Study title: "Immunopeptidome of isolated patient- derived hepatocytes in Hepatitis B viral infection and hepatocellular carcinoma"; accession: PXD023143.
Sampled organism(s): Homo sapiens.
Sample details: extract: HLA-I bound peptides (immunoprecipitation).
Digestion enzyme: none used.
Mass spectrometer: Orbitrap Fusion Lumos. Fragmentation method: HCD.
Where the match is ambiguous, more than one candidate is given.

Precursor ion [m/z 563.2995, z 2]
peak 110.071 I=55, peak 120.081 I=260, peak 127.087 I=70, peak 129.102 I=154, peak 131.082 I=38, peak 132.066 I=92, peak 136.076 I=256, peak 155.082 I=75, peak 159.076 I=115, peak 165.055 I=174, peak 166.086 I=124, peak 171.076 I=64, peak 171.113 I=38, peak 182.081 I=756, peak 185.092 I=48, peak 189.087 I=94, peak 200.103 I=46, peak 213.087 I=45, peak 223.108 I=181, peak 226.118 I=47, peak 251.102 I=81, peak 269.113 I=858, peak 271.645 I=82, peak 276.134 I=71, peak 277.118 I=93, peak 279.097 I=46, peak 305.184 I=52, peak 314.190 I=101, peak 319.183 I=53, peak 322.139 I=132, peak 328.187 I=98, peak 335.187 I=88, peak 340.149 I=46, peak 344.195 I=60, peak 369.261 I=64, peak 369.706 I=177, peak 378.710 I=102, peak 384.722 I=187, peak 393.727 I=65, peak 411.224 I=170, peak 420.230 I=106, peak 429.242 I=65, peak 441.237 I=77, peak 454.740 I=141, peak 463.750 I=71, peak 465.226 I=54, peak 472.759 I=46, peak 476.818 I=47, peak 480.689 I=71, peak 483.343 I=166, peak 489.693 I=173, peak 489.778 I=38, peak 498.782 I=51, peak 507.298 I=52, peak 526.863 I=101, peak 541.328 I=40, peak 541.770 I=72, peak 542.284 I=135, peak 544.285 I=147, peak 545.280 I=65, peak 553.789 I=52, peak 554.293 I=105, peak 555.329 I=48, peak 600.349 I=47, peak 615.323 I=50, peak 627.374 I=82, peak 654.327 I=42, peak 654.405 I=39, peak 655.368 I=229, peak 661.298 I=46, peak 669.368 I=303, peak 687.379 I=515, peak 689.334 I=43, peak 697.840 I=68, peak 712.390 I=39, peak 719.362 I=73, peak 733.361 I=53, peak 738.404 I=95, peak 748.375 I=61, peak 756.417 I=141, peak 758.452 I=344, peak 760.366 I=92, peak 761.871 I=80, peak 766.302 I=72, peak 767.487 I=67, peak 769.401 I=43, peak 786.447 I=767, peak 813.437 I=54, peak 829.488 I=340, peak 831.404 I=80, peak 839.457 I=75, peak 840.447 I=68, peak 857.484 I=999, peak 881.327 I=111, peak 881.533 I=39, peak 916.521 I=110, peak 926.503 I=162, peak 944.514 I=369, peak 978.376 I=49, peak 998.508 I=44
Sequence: RVISSGSVASY
Est. probability: 0.99
Lower-ranked matches: none
Chemical formula: C48H80N14O17
Backbone bonds with an ion: 6 of 10
Organism: Homo sapiens
Ion assignments: 182.08 -> y1 | 269.11 -> y2 | 340.15 -> y3 | 369.26 -> b3 | 600.35 -> b6 | 687.38 -> b7 | 344.20 -> b7++ | 786.45 -> b8 | 393.73 -> b8++ | 857.48 -> b9 | 429.24 -> b9++ | 944.51 -> b10 | 472.76 -> b10++ | 251.10 -> y2-H2O | 322.14 -> y3-H2O | 669.37 -> b7-H2O | 335.19 -> b7-H2O++ | 384.72 -> b8-H2O++ | 926.50 -> b10-H2O | 758.45 -> a8 | 829.49 -> a9 | 916.52 -> a10 | 554.29 -> parent-H2O++ | 131.08 -> int. AS-CO | 159.08 -> int. AS | 171.11 -> int. VA | 136.08 -> imm(Y)